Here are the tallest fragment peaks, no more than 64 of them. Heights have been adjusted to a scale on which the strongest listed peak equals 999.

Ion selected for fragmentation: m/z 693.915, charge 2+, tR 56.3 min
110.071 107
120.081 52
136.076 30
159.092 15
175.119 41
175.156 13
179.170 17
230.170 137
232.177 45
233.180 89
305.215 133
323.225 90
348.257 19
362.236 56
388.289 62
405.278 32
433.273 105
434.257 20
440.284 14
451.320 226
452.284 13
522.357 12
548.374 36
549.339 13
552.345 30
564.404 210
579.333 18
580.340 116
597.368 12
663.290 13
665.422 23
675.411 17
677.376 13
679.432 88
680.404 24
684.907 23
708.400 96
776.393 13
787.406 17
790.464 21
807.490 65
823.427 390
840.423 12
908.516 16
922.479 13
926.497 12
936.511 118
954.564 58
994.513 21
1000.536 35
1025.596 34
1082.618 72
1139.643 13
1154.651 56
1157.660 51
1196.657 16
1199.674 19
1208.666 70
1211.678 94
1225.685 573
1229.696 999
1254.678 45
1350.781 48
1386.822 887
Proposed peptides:
1) (+304.21)-GAFQDLK(+304.21), probability 99%
Formula: C51[13C]14H105N11[15N]4O17
Monoisotopic mass: 1385.8164 Da
Share of listed intensity explained: 48%
Cleavages seen: 6 of 6
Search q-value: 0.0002
Observed mass: 1385.815 Da
Explained peaks: imm. F 120.08 | cleaved tag 305.22 | b1 362.24 | a2 405.28 | b2 433.27 | y1 451.32 | a3 552.35 | y2 564.40 | b3 580.34 | y3 679.43 | a4 680.40 | precursor-H2O^2 684.91 | b4 708.40 | y4-NH3 790.46 | y4 807.49 | b5 823.43 | a6 908.52 | b6 936.51 | y5 954.56 | y6 1025.60 | precursor 1386.82

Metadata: The sample analysed here came from Rattus norvegicus. The sample: material: hippocampus; time: aged (70 weeks old at start); tmt mix: ethanol gavage and water gavage rats; fraction: 7. Proteins were proteolysed with trypsin. Mass spectrometer used: Q Exactive HF.